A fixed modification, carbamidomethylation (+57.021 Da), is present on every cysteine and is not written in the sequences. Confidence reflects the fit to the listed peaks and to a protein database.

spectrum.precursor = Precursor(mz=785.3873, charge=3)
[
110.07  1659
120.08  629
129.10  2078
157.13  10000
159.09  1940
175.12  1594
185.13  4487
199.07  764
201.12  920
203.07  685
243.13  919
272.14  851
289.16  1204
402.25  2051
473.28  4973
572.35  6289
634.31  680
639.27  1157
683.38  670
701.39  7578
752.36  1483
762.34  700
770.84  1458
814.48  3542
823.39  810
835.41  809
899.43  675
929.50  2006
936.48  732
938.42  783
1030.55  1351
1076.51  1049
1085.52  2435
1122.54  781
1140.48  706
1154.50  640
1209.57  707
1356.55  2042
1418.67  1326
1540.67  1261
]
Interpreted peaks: 110.07 H immonium, 157.13 a2, 175.12 y1, 185.13 b2, 201.12 internal LS, 203.07 internal SD, 243.13 internal IE, 272.14 y2-NH3, 289.16 y2, 402.25 y3, 473.28 y4, 572.35 y5, 683.38 y6-H2O, 701.39 y6, 770.84 b15++, 814.48 y7, 823.39 b8, 899.43 y16++, 929.50 y8, 936.48 b9, 1030.55 y9, 1076.51 y20-H2O++, 1085.52 y20++, 1122.54 b11, 1209.57 b12, 1418.67 y13, 1540.67 b15
Top hit: ALSDGIEHLDASDTDIEVALNR (99%)
PTMs: none
Formula: C98H160N28O39
Calculated monoisotopic mass: 2353.1397 Da
Mass error: +0.1 ppm
Explained intensity: 81%
Backbone bonds with an ion: 15 of 21
Measured neutral mass: 2353.140 Da

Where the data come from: Proteolysis was carried out with trypsin. Instrument used: Orbitrap Astral.